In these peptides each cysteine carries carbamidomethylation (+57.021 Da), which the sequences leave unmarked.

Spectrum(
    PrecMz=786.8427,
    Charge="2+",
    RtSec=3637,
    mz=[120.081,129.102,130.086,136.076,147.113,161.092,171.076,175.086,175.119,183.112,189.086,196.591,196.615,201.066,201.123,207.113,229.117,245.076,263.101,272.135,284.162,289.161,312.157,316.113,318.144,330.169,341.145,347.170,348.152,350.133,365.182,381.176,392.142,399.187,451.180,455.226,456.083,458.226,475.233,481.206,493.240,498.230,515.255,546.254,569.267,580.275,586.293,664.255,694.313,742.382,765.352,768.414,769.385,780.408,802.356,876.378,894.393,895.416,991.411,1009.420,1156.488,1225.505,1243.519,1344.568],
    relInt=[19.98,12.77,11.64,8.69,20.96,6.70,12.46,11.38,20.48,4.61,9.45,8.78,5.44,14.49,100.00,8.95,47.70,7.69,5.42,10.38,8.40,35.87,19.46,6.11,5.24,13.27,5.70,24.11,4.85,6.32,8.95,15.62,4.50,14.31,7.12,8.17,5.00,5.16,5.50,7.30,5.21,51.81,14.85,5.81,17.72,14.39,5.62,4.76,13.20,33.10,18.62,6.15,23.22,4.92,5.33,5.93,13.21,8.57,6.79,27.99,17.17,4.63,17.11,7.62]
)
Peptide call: DLTSFDEANSQW(diox)K
How sure: 0.90
PTMs: dioxidation on W12 | Molecular formula: C67H97N17O27 | Cleavages seen: 11 of 12 | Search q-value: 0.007 | Protein match: Exo-1,4-beta glucosidase (PBR_0352, D8DY03) | Position in protein: 724-736 | Taxon: Segatella baroniae | Observed mass: 1571.671 Da | Order not shown by the fragments: D1-L2
Annotated peaks: 201.123 is a2, 229.117 is b2, 1009.420 is y8, 347.170 is y2-H2O, 147.113 is y1, 120.081 is imm. F, 312.157 is b3-H2O, 765.352 is y6, 1156.488 is y9, 1243.519 is y10, 580.275 is y4, 399.187 is b4-H2O, 330.169 is b3, 894.393 is y7, 694.313 is y5, 129.102 is y1-H2O, 171.076 is internal-TS-H2O, 130.086 is y1-NH3, 189.086 is internal-TS, 365.182 is y2, 245.076 is internal-DE, 1344.568 is y11, 451.180 is internal-TSFD, 991.411 is y8-H2O, 161.092 is internal-TS-CO, 350.133 is internal-SFD, 316.113 is internal-DEA, 876.378 is y7-H2O, 546.254 is b5-H2O, 263.101 is internal-FD, 493.240 is y3, 348.152 is y2-NH3, 1225.505 is y10-H2O, 392.142 is internal-FDE

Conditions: Origin (species): Segatella baroniae B14. Conditions of this sample: strain: B14; material: cells; medium: M2-B. Protease for the digest: trypsin. The measurements used Q Exactive HF as the mass spectrometer and HCD for fragmentation.